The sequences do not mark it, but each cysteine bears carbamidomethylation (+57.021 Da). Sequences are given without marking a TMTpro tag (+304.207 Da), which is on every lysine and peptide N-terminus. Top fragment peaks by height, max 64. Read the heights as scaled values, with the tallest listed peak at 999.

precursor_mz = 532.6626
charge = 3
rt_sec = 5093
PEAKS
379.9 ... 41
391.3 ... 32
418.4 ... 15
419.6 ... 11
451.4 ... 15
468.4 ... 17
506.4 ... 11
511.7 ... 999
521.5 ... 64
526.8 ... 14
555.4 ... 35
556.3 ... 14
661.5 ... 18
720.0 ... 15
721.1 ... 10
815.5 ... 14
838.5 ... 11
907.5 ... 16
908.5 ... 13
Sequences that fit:
1) IHPEGPPLK (prob. 99%)
Mass error: -2.0 ppm | Bonds covered: 3 of 8 | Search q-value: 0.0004 | Protein match: Telomere length regulation protein TEL2 homolog (TELO2, Q9Y4R8) | Observed mass: 1594.966 Da
Matched peaks: y4(2+) at 379.9, b4(2+) at 391.3, y7(2+) at 521.5, b2 at 555.4, b2 M+1 at 556.3, y5 at 815.5, b5 at 838.5

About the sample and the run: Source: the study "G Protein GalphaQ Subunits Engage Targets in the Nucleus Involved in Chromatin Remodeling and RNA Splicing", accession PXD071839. Derived from Homo sapiens. Experimental condition: strain: HEK293A; material: cells; extract: streptavidin pulldown of biotinylated proteins; multiplexed conditions: Galphaq(Q209L)-TurboID, Galphaq(wild type)-TurboID, TurboID-CaaX control. Protease: trypsin. The peptide ions were fragmented by CID; the mass spectrometer was Orbitrap Fusion. Expect fragment mass errors of up to 0.5 m/z.